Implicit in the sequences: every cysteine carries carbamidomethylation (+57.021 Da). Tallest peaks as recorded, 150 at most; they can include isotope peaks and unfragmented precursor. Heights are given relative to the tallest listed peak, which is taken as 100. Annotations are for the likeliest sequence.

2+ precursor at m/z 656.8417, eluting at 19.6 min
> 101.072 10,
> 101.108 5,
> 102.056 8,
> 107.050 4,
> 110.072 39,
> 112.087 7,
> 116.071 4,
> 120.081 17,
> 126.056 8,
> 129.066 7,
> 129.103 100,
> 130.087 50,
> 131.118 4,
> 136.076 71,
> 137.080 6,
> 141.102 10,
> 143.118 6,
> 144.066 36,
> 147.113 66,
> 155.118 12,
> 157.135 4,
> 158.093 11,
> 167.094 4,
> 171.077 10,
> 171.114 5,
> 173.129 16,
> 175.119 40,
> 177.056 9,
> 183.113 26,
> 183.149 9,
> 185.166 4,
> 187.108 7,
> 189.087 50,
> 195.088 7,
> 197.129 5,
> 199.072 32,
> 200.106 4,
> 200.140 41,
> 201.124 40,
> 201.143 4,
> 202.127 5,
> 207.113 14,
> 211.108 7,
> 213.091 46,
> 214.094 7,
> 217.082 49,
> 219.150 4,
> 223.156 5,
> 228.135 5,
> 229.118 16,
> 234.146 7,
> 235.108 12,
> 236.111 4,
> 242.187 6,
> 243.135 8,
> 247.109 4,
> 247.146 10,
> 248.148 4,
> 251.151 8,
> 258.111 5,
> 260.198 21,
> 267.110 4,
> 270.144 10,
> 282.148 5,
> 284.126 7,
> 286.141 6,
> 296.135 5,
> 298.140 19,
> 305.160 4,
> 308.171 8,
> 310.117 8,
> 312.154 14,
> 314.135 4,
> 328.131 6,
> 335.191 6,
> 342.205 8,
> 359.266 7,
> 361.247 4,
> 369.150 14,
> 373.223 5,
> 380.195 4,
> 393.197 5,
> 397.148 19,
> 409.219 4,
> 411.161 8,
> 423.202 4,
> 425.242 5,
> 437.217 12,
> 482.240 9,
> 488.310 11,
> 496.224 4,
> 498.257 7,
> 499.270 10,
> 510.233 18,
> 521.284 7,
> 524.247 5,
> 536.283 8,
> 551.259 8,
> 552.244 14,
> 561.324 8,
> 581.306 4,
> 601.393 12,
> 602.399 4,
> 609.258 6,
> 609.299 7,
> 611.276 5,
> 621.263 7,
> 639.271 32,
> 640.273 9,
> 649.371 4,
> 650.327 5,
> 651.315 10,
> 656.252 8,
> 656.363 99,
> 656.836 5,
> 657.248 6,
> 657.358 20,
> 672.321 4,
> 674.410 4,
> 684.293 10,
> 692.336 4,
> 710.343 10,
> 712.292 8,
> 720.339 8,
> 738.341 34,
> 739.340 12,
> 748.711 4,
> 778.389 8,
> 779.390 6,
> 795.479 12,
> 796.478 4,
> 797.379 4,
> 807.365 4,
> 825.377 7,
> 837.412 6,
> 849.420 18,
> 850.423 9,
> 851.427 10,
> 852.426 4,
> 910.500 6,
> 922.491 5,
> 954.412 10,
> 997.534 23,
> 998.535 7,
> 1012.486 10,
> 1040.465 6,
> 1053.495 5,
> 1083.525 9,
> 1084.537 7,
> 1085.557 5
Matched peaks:
147.113 y1 +K
260.198 y2 +L
359.266 y3 +V
488.310 y4 +E
601.393 y5 +L
795.479 y7 +GH
910.500 y8 +D
997.534 y9 +S
499.270 y9^2
217.082 b2 +DT
712.292 b7
825.377 b8 +L
954.412 b9 +E
1053.495 b10 +V
129.103 y1-H2O
130.087 y1-NH3
242.187 y2-H2O
199.072 b2-H2O
298.140 b3-H2O
807.365 b8-H2O
189.087 a2
684.293 a7
797.379 a8
308.171 internal GHL
310.117 internal DGH
342.205 internal LEV
380.195 internal HLE
397.148 internal SDGH
423.202 internal DGHL
437.217 internal GHLE
101.108 imm K
102.056 imm E
110.072 imm H
602.399 y5 M+1
796.478 y7 M+1
998.535 y9 M+1
Leading candidate: DTVSDGHLEVLK [firm]
Modified residues: none
Calculated mass: 1311.6670 Da
Share of listed intensity explained: 35%
Source protein: Myosin-2 (MYO2, P19524)
Position in protein: 583-594
Protein's organism: Saccharomyces cerevisiae
Residues the ladder does not order: D1-T2, G6-H7

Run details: The biological material was derived from Saccharomyces cerevisiae. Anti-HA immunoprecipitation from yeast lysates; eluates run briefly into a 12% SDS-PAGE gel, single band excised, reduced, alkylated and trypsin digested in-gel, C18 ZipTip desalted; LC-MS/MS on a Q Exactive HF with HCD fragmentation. Recorded for this sample: strain: BY4741; material: anti-HA immunoprecipitate of cell lysate; genotype: rub1 deletion expressing HA-tagged P. falciparum NEDD8; treatment: anti-HA immunoprecipitation; medium: YPD; extract: in-gel tryptic digest. The proteins underwent trypsin digestion. The peptide ions were fragmented by HCD; the mass spectrometer was Q Exactive HF.